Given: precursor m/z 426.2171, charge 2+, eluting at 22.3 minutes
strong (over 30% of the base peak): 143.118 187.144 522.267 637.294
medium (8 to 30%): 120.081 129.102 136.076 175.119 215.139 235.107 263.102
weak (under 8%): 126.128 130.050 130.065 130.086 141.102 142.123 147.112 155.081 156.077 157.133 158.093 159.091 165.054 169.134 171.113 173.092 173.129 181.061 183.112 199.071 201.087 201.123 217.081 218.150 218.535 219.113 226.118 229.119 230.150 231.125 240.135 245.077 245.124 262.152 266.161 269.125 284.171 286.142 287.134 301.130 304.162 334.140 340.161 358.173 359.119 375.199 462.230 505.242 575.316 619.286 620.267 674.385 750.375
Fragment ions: 175.119 -> y1 +R, 304.162 -> y2 +E, 375.199 -> y3 +A, 522.267 -> y4 +F, 637.294 -> y5 +D, 750.375 -> y6 +L, 215.139 -> b2 +TL, 158.093 -> y1-NH3, 287.134 -> y2-NH3, 358.173 -> y3-NH3, 505.242 -> y4-NH3, 619.286 -> y5-H2O, 620.267 -> y5-NH3, 187.144 -> a2, 173.092 -> int AE-CO, 201.087 -> int AE, 201.123 -> int LD-CO, 219.113 -> int FA, 229.119 -> int LD, 235.107 -> int DF-CO, 263.102 -> int DF, 334.140 -> int DFA, 120.081 -> immonium F
Assignment: TLDFAER [99%]
Mods: none | Monoisotopic mass: 850.4185 Da | Precursor mass error: +1.4 ppm | Explained intensity: 63% | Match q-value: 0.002

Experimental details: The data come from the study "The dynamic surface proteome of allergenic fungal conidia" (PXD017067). Digested with trypsin. Run on Q Exactive.